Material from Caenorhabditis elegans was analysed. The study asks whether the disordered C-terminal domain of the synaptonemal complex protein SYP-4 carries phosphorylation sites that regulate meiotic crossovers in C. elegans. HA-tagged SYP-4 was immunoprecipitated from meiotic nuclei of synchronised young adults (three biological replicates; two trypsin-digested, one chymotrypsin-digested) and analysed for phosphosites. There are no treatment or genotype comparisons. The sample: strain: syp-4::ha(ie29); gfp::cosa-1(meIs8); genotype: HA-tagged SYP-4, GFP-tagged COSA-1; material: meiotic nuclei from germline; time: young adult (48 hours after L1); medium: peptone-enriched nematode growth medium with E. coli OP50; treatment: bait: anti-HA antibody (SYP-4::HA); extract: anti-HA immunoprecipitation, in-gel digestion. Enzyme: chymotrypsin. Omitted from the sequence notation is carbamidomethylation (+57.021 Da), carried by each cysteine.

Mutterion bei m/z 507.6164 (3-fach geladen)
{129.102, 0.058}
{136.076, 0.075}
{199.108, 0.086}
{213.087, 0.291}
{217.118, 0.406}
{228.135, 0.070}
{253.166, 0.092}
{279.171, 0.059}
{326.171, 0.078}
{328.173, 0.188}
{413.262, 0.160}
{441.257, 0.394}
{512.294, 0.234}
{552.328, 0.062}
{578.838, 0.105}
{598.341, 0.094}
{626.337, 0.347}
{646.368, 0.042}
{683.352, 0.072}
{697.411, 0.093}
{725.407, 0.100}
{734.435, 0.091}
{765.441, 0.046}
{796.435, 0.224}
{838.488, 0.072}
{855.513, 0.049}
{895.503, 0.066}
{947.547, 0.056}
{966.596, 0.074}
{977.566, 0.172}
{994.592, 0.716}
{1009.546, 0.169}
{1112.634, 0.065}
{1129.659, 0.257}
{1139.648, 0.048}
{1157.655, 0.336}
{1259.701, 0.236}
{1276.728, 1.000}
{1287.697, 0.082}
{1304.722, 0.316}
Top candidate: RGNLANVIRYFPT
Est. probability: 50%
Could also be: RGNLANVLRYFPT (50%)
Explained peaks under the best match: 1276.73 is a11, 994.59 is b9, 217.12 is y2, 441.26 is b4, 626.34 is b6, 1157.66 is b10, 1304.72 is b11, 1129.66 is a10, 512.29 is b5, 796.44 is y6, 328.17 is b3, 977.57 is b9-NH3, 1009.55 is y8, 413.26 is a4, 725.41 is b7, 598.34 is a6, 697.41 is a7, 199.11 is y2-H2O, 1287.70 is b11-NH3, 136.08 is Imm-Y, 966.60 is a9, 683.35 is y5, 838.49 is b8, 228.14 is internal NL, 895.50 is y7, 1139.65 is b10-H2O